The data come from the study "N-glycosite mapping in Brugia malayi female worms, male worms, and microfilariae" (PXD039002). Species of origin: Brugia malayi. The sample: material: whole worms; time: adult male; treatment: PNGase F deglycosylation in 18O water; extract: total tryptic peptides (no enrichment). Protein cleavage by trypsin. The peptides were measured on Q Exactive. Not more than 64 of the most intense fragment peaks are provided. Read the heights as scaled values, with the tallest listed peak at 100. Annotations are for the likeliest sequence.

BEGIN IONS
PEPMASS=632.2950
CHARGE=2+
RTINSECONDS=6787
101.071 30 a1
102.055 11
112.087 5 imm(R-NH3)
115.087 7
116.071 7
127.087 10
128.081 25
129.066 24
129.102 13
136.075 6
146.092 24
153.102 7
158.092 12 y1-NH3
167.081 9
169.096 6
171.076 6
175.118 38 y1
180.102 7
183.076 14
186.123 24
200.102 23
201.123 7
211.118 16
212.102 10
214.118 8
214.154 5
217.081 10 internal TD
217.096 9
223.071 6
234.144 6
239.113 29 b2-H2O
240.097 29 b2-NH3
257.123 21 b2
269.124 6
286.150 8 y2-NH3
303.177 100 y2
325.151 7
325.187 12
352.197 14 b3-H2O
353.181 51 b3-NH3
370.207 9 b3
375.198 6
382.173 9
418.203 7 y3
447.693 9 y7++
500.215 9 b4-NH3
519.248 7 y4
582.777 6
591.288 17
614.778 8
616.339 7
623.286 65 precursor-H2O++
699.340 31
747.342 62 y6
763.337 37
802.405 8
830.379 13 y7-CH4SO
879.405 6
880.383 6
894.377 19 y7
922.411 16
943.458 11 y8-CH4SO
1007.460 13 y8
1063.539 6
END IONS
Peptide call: QQIM[Oxidation]PMTDQR
Match confidence: 70%
Runners-up: QQIMPM[Oxidation]TDQR (prob. 30%)
Protein: Bm5053 (Bm5053, A0A0H5SEQ6)
Protein's organism: Brugia malayi
Precursor neutral mass: 1262.575 Da